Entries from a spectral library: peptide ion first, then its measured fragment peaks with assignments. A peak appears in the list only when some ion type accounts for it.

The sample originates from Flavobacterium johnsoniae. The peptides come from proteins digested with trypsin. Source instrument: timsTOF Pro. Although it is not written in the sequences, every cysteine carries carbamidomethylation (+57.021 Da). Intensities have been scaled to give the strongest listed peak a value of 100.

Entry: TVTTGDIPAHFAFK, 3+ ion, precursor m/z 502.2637
817.435 / 100 (y_7)
409.222 / 35 (y_7^2)
1102.578 / 26 (y_10)
375.149 / 25 (int. TTGD)
524.261 / 21 (int. PAHFA)
306.155 / 8 (int. PAH)
1045.550 / 8 (y_9)
359.193 / 8 (int. VTTG)
294.181 / 8 (y_2)
512.292 / 7 (y_4)
551.791 / 7 (y_10^2)
575.265 / 6 (b_6)
453.221 / 6 (int. PAHF)
856.442 / 6 (b_9)
496.262 / 6 (parent-H2O^3)
993.481 / 6 (b_10)
Match probability: 99%

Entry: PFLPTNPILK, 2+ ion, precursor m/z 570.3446
782.477 / 100 (y_7)
895.561 / 37 (y_8)
245.127 / 17 (b_2)
670.358 / 16 (b_6)
470.332 / 15 (y_4)
358.210 / 14 (b_3)
217.133 / 13 (a_2)
685.425 / 8 (y_6)
1043.634 / 7 (y_9+i)
1042.632 / 6 (y_9)
448.285 / 6 (y_8^2)
584.372 / 5 (y_5)
636.370 / 5 (int. PTNPIL)
391.744 / 5 (y_7^2)
313.153 / 3 (int. PTN)
556.315 / 3 (b_5)
410.204 / 2 (int. PTNP)
652.343 / 2 (b_6-H2O)
878.529 / 1 (y_8-NH3)
426.238 / 1 (int. LPTN)
Match probability: 99%